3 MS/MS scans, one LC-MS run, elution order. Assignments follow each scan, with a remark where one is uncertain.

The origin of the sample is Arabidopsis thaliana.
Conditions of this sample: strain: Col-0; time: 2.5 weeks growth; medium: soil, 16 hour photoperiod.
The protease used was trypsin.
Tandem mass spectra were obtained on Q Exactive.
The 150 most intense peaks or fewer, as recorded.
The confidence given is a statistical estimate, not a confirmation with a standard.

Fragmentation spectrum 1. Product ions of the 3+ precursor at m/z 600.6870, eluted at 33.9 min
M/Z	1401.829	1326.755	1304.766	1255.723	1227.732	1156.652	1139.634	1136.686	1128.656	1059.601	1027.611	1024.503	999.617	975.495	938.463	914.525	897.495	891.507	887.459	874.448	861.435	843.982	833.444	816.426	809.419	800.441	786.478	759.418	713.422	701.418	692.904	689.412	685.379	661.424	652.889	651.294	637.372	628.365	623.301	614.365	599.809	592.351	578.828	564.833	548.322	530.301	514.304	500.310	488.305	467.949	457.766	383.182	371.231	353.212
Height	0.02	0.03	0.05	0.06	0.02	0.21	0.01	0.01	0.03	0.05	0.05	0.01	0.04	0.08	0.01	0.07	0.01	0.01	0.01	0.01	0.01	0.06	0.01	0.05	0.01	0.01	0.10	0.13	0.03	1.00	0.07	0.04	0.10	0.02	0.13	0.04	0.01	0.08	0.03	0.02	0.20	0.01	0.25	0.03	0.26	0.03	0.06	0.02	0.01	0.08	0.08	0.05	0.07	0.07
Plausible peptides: {"LDGIPPAPR[Methyl]GVPQIEVK": 0.35}
Peak annotations: 457.77 (b9-NH3^2), 488.31 (y4), 652.89 (y12^2), 692.90 (y13-NH3^2), 701.42 (y13^2), 713.42 (y6), 786.48 (y15^2), 843.98 (y16^2), 914.53 (b9-NH3), 1136.69 (y10), 1304.77 (y12), 1401.83 (y13)

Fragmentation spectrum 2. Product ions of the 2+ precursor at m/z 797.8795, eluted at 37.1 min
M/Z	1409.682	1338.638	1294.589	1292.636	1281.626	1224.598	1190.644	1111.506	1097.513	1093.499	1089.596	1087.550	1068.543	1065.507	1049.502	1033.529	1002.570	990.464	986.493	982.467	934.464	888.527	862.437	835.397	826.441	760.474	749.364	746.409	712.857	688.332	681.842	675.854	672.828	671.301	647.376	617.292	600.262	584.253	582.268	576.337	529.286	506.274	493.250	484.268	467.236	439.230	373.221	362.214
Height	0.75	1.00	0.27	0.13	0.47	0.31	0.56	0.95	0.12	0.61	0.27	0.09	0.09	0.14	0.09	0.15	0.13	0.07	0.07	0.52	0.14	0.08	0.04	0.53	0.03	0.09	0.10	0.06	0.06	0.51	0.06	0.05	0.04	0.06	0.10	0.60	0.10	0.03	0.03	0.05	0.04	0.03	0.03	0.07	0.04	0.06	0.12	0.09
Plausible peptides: {"GQAGGLT[Formyl]FFAPSEER": 0.90}
Backbone bonds with an ion: 9 of 14; Order not shown by the fragments: G1-Q2, P11-R15
Peak annotations: 600.26 (y5-NH3), 617.29 (y5), 671.30 (y6-NH3), 688.33 (y6), 835.40 (y7), 982.47 (y8), 1093.50 (y9-H2O), 1111.51 (y9), 1224.60 (y10), 1281.63 (y11), 1338.64 (y12), 1409.68 (y13)

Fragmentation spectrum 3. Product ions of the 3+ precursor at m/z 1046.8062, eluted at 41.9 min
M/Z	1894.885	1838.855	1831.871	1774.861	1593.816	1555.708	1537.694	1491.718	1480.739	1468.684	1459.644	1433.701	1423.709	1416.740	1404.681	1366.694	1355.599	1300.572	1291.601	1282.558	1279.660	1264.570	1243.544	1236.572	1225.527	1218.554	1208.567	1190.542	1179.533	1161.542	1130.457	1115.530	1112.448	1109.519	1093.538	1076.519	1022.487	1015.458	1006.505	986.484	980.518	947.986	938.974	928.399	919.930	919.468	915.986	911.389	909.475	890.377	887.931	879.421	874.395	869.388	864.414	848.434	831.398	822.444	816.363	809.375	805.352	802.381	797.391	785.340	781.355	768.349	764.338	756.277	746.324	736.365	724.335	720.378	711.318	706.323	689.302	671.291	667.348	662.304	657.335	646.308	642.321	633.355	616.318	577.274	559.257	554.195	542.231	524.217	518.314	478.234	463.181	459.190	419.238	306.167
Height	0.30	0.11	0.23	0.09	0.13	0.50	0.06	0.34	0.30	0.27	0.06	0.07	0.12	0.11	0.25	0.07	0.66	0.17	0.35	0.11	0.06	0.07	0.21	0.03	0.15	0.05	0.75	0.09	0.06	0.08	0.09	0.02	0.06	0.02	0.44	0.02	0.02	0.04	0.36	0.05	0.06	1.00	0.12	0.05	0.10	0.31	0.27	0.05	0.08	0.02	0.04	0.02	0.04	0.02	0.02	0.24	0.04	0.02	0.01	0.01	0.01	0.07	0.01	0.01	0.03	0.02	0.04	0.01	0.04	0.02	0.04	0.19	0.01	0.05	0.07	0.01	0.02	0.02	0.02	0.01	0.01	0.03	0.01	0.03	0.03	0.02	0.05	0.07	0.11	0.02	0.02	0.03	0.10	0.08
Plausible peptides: {"QMVTTFGM[Dioxidation]SDIGPWSLM[Oxidation]DSSAQSDVIMR": 0.55, "QM[Dioxidation]VTTFGMSDIGPWSLM[Oxidation]DSSAQSDVIMR": 0.30}
The site of the modification is ambiguous.
Peak annotations (top candidate): 518.31 (y4), 616.32 (y5-NH3), 720.38 (y6), 746.32 (internal PWSLM[Oxidation]D), 831.40 (y7-NH3), 848.43 (y7), 887.93 (y16-CH4SO^2), 919.47 (y8), 919.93 (y16^2), 928.40 (b8), 1006.51 (y9), 1076.52 (y10-NH3), 1093.54 (y10), 1112.45 (b10-H2O), 1130.46 (b10), 1190.54 (y11-H2O), 1208.57 (y11), 1225.53 (b11-H2O), 1243.54 (b11), 1282.56 (b12-H2O), 1291.60 (y12-CH4SO), 1300.57 (b12), 1355.60 (y12), 1404.68 (y13-CH4SO), 1468.68 (y13), 1491.72 (y14-CH4SO), 1537.69 (y14-H2O), 1555.71 (y14), 1774.86 (y16-CH4SO), 1831.87 (y17-CH4SO), 1838.86 (y16)